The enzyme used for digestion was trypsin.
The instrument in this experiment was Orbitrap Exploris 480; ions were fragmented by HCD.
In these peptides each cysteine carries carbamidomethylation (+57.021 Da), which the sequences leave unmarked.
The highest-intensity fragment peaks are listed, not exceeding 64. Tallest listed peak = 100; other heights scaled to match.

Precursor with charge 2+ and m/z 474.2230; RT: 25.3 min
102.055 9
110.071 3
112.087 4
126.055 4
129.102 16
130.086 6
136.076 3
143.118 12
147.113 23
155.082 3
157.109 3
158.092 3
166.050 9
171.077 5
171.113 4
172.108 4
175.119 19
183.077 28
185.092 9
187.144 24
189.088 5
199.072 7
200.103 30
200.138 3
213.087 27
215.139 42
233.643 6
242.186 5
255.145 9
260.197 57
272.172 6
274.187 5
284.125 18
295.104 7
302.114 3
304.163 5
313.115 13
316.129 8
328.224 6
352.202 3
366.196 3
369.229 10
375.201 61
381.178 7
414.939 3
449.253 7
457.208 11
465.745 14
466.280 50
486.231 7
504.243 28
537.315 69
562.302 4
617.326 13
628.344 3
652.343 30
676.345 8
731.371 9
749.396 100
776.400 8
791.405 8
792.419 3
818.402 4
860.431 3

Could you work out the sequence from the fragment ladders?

Neutral mass 946.431 Da (precursor m/z 474.2230, 2+).

Beginning at water plus a proton (19.018), read the y ions from the C-terminus:
y1 175.119: +156.101 = R
y2 304.163: +129.044 = E
y3 375.201: +71.038 = A
y4 504.243: +129.042 = E
y5 617.326: +113.083 = L/I
y6 731.371: +114.045 = N
y7 818.402: +87.031 = S
MH+ - last y ion: 129.04 = E

matched_peptide = ESNLEAER; calculated_mass = 946.436 Da. The ladders do not distinguish L from I.

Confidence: highly likely, 90%
Assignments: 375.20 = y3+; 504.24 = y4+; 175.12 = y1+; 313.12 = b3-H2O+; 617.33 = y5+; 731.37 = y6+; 102.06 = a1+; 199.07 = b2-H2O+; 486.23 = y4-H2O+; 189.09 = a2+; 304.16 = y2+; 112.09 = R-NH3 immonium; 818.40 = y7+; 157.11 = y1-H2O+; 158.09 = y1-NH3+
Probably co-isolated: RYIENPR, 2+, precursor 474.25. Ions: 272.17 = y2+; 562.30 = b4+; 628.34 = y5+; 676.35 = b5+; 791.41 = y6+